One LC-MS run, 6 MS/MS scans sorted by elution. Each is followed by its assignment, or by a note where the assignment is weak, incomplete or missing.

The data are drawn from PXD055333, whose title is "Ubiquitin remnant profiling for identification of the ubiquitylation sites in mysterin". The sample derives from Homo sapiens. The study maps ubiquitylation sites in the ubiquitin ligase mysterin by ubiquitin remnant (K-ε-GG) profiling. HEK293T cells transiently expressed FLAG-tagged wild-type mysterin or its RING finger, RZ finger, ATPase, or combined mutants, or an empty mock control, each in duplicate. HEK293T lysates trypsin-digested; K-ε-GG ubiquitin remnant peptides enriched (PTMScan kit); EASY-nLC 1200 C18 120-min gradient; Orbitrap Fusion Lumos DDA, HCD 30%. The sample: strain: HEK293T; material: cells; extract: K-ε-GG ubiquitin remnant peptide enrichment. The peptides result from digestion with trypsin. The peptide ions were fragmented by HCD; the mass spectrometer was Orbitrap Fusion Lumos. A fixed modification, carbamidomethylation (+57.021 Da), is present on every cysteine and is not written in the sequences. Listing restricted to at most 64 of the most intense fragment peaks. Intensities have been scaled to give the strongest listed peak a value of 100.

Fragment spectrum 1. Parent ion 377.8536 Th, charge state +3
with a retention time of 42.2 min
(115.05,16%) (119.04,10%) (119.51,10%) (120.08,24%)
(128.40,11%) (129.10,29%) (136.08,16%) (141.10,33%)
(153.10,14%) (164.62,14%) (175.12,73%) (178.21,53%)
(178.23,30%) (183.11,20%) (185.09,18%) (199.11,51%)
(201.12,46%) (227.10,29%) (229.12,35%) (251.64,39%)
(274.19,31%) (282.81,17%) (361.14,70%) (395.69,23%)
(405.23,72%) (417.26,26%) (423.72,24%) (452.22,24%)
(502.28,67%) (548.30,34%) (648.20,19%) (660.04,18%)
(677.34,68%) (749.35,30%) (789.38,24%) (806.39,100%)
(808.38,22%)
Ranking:
* LDPEEMK[GG]R: 98%
Marked peaks: 175.12 y1 +R, 417.26 y2 +K[GG], 548.30 y3 +M, 677.34 y4 +E, 806.39 y5 +E, 452.22 y6++ +P, 229.12 b2 +LD, 201.12 a2

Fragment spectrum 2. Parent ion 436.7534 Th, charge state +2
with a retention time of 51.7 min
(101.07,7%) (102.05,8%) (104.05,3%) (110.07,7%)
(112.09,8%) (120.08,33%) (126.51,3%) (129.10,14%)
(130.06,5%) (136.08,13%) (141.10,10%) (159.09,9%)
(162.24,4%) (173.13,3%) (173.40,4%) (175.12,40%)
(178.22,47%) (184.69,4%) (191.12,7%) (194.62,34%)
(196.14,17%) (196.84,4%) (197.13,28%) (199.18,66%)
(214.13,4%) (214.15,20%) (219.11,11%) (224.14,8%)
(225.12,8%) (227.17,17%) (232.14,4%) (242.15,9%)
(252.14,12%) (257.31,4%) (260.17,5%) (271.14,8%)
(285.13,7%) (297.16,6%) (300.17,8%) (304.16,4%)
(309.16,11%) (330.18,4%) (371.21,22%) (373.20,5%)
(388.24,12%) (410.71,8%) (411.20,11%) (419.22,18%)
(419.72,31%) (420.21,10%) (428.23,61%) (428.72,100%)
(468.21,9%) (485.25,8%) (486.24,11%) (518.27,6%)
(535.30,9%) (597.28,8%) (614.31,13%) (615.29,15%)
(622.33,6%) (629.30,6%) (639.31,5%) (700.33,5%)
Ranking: unknown

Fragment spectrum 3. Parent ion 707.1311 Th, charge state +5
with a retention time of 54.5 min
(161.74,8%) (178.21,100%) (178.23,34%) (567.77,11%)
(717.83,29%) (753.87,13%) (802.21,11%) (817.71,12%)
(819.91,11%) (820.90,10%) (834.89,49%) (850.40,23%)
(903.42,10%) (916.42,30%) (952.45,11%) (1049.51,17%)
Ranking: no reliable match

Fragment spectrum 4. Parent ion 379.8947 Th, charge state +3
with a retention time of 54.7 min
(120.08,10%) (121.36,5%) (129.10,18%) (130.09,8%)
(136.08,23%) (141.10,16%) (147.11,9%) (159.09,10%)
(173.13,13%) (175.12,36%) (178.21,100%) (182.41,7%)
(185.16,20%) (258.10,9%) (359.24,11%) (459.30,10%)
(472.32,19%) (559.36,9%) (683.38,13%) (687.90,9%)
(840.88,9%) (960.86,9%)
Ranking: no peptide assigned

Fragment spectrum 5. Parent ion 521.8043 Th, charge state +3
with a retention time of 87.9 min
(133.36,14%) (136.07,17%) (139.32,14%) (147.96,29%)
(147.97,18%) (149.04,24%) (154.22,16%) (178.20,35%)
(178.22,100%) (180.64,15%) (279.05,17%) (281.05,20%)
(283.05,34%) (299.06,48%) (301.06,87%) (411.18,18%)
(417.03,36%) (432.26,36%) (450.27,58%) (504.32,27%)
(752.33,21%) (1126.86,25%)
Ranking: no confident match

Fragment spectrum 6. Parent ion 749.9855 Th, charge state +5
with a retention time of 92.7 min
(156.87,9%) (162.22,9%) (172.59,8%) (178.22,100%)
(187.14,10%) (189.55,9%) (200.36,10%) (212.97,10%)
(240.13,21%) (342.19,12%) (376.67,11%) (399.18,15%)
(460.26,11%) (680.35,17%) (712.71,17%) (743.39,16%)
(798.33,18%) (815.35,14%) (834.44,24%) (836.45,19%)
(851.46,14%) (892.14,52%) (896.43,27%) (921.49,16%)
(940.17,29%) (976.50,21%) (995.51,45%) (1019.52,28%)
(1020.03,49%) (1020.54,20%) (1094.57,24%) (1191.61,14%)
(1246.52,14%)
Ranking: unidentified